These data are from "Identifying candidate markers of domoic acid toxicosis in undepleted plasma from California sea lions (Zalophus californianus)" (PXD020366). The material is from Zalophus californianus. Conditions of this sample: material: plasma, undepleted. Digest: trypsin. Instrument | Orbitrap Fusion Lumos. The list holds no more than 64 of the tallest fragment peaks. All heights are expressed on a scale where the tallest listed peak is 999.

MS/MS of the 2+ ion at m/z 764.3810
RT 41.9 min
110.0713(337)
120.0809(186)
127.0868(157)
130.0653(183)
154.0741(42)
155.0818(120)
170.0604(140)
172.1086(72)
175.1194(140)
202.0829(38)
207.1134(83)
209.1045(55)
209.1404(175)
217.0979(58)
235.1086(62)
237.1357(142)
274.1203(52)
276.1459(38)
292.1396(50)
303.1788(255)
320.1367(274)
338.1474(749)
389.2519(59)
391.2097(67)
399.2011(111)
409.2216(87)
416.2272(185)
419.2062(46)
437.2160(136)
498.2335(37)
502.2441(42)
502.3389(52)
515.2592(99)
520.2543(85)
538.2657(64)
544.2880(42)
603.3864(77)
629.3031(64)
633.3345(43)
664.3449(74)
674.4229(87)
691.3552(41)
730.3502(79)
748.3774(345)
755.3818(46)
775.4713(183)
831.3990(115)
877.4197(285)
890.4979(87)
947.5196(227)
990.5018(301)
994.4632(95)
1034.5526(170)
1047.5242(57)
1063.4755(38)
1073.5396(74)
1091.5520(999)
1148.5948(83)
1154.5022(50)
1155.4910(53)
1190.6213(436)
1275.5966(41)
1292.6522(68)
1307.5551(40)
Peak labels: 1091.5520 = y10; 338.1474 = b3; 1190.6213 = y11; 748.3774 = y7; 110.0713 = imm. H; 990.5018 = y9; 877.4197 = y8; 320.1367 = b3-H2O; 120.0809 = imm. F; 416.2272 = y4; 209.1404 = int HV-CO; 237.1357 = int HV; 175.1194 = y1; 437.2160 = b4; 399.2011 = y4-NH3; 409.2216 = a4; 520.2543 = b5-H2O; 1073.5396 = y10-H2O; 664.3449 = y12++; 538.2657 = b5; 209.1045 = int AH; 755.3818 = precursor-H2O++; 419.2062 = b8++; 633.3345 = b6-H2O; 544.2880 = y5; 691.3552 = y6
Best hit: EAHVTLEGFQPSGR
Confidence: 99%
Mods: none; Formula: C66H102N20O22; Mass error: -0.2 ppm; Explained intensity: 62%; Backbone bonds with an ion: 10 of 13; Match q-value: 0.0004; Observed mass: 1526.747 Da; Order taken from the database: E1-A2, P11-G13